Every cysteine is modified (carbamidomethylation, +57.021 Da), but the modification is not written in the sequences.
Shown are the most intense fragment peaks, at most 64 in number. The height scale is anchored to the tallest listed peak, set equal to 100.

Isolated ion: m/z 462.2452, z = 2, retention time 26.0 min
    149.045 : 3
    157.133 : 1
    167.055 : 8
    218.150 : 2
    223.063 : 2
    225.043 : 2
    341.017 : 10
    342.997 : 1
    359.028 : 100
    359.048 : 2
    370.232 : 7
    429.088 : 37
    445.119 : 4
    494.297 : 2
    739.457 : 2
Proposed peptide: ESNVYLAK - 0.90
Mods: none; Chemical formula: C41H66N10O14; Theoretical neutral mass: 922.4760 Da; Precursor mass error: -0.2 ppm; Cleavages seen: 2 of 7; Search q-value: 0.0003; Neutral mass: 922.476 Da; Residues the ladder does not order: E1-V4, Y5-L6, A7-K8
Assignments: {"218.150": "y2", "494.297": "y4"}

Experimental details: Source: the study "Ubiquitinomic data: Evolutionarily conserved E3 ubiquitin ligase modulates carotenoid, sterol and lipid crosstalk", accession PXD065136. Sample organism: Phaffia rhodozyma. Proteolysis was carried out with trypsin. MS instrument: Q Exactive HF-X | fragmentation: HCD.